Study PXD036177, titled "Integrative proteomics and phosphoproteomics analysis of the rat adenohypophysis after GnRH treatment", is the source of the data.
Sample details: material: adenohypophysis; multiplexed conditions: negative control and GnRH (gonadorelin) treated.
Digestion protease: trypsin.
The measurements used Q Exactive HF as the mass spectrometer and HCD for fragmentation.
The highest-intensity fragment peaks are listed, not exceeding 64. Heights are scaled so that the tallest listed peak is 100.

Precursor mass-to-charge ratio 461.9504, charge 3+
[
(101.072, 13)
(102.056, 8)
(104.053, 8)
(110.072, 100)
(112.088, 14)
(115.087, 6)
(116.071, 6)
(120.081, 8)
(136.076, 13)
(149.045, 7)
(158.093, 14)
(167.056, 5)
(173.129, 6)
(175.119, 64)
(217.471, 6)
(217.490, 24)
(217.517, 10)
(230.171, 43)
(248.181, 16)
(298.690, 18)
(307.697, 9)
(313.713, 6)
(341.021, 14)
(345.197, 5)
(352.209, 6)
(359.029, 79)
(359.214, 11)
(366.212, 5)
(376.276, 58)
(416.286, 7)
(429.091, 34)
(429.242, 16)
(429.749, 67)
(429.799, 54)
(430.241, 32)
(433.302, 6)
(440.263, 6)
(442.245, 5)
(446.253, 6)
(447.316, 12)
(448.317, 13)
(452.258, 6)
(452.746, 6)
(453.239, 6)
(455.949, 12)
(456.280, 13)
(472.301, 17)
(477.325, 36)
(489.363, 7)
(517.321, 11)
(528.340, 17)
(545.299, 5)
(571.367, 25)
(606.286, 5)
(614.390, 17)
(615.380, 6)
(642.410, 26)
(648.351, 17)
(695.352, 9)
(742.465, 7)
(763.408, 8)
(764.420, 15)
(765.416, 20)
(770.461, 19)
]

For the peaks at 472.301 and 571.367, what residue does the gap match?
The gap equals 99.066 and corresponds to valine (V), which has a residue mass of 99.068.

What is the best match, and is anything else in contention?
(tmt)-EIVAQHTK(tmt) (0.99)

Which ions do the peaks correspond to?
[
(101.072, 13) imm(Q)
(102.056, 8) imm(E)
(104.053, 8) ?
(110.072, 100) imm(H)
(112.088, 14) ?
(115.087, 6) ?
(116.071, 6) ?
(120.081, 8) ?
(136.076, 13) ?
(149.045, 7) ?
(158.093, 14) ?
(167.056, 5) ?
(173.129, 6) ?
(175.119, 64) ?
(217.471, 6) ?
(217.490, 24) ?
(217.517, 10) ?
(230.171, 43) tag ion
(248.181, 16) ?
(298.690, 18) y3-H2O^2
(307.697, 9) y3^2
(313.713, 6) ?
(341.021, 14) ?
(345.197, 5) ?
(352.209, 6) ?
(359.029, 79) ?
(359.214, 11) b1
(366.212, 5) ?
(376.276, 58) y1
(416.286, 7) ?
(429.091, 34) ?
(429.242, 16) ?
(429.749, 67) ?
(429.799, 54) ?
(430.241, 32) ?
(433.302, 6) ?
(440.263, 6) ?
(442.245, 5) ?
(446.253, 6) ?
(447.316, 12) ?
(448.317, 13) ?
(452.258, 6) ?
(452.746, 6) ?
(453.239, 6) ?
(455.949, 12) parent-H2O^3
(456.280, 13) parent-NH3^3
(472.301, 17) b2
(477.325, 36) y2
(489.363, 7) ?
(517.321, 11) ?
(528.340, 17) ?
(545.299, 5) ?
(571.367, 25) b3
(606.286, 5) ?
(614.390, 17) y3
(615.380, 6) ?
(642.410, 26) b4
(648.351, 17) ?
(695.352, 9) ?
(742.465, 7) a5
(763.408, 8) ?
(764.420, 15) ?
(765.416, 20) ?
(770.461, 19) b5
]